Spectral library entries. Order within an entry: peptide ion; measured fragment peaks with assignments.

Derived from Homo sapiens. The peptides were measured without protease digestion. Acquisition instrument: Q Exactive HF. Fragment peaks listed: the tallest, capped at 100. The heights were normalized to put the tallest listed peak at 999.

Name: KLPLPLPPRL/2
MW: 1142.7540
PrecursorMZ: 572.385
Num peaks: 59
83.696 35
83.707 129
83.714 84
84.081 324 immonium K-NH3
85.316 16
86.097 132 immonium L/I
93.165 21
101.108 18 a1
105.174 28
105.772 16
118.123 29
119.082 20
120.145 17
123.081 18
125.060 19
129.103 699
130.767 54
130.781 87
130.794 159
130.805 74
132.102 26 y1
132.998 17
134.720 17
136.076 29
168.186 18
174.770 19
183.150 399 int. LP-CO
197.165 40
199.218 27
207.115 23
208.998 55
211.145 355 int. LP
215.139 22
224.176 33 b2-H2O
239.154 43
242.186 55 b2
289.850 22
301.939 24
308.196 37 int. PLP
315.121 22
324.227 22 int. LPL
402.268 24
424.329 43
465.283 45 y4-NH3
467.996 34
482.310 309 y4
523.160 34
536.020 36
595.393 37 y5
632.953 37
692.340 37
692.446 999 y6
703.495 31
805.531 74 y7
902.583 957 y8
903.680 50
915.422 36
1015.663 83 y9
1054.036 38
How sure: 99%

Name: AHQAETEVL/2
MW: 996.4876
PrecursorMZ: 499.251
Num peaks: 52
70.066 118
72.081 999 immonium V
72.146 22
74.222 22
74.584 25
77.486 23
77.606 26
80.768 23
83.702 33
83.709 58
83.716 193
83.722 52
84.045 69 immonium E-H2O
84.081 240
86.097 449 immonium L/I
87.045 26
88.572 23
89.060 24
97.062 24
102.055 160 immonium E
103.871 26
105.174 34
110.072 81 immonium H
119.666 31
120.081 44
124.511 26
129.102 148
130.792 90
130.800 52
130.807 225
130.818 82
132.102 469 y1
209.103 62 b2
209.819 87
213.087 31
224.108 29
231.170 128 y2
246.633 30
277.455 29
337.162 143 b3
369.329 31
408.198 48 b4
523.222 101
537.241 160 b5
605.502 39
620.275 86 b6-H2O
638.294 56 b6
688.324 49
749.318 116 b7-H2O
767.330 236 b7
857.749 49
905.945 55
How sure: 99%